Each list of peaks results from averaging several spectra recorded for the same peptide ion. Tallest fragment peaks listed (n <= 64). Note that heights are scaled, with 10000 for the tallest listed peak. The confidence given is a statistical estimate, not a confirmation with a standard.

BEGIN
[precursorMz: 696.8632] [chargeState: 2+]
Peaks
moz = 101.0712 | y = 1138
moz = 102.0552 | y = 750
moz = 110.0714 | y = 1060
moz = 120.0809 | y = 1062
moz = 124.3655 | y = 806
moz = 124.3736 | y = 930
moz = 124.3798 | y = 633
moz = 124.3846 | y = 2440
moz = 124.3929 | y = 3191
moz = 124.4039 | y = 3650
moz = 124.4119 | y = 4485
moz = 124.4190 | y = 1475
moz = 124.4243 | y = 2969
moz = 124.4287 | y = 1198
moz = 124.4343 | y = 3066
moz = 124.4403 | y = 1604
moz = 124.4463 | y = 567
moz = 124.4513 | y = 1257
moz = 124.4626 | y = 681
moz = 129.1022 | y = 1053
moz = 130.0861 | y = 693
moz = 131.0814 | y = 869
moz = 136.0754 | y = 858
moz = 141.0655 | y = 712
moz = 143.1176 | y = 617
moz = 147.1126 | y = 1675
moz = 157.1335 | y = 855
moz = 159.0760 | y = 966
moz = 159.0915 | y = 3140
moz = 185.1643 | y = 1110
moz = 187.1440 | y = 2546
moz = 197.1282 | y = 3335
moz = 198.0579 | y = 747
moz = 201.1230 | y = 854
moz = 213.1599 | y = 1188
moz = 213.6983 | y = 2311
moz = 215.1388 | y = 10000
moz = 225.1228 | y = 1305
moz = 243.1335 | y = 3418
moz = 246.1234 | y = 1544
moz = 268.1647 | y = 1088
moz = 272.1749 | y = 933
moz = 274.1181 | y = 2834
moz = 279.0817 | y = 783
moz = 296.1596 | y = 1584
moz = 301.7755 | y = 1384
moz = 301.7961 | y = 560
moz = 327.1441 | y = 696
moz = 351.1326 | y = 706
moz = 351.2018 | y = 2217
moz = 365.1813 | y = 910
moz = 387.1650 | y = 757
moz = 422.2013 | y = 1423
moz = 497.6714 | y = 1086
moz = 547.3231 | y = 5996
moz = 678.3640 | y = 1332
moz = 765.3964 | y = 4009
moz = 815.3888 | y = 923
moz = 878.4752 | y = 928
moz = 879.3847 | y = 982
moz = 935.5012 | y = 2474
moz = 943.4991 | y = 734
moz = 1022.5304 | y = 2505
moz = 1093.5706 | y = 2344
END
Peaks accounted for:
* 147.1126 = y1+ +K
* 351.2018 = y3+ +GF
* 935.5012 = y8+
* 243.1335 = b2+ +EL
* 129.1022 = y1-H2O+
* 130.0861 = y1-NH3+
* 225.1228 = b2-H2O+
* 296.1596 = b3-H2O+
* 102.0552 = a1+
* 215.1388 = a2+
* 120.0809 = F immonium
Proposed sequence: ELASGLSC(cam)P(me2)VGFK - 90%
PTMs: carbamidomethylation on C8 and dimethylation on P9
Intensity explained: 23%
Backbone bonds with an ion: 4 of 12
Protein match: Phospho-2-dehydro-3-deoxyheptonate aldolase, Phe-sensitive (aroG, P0AB91)
Protein positions: 174-186

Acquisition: Sample species: Escherichia coli. Dissociation method: HCD.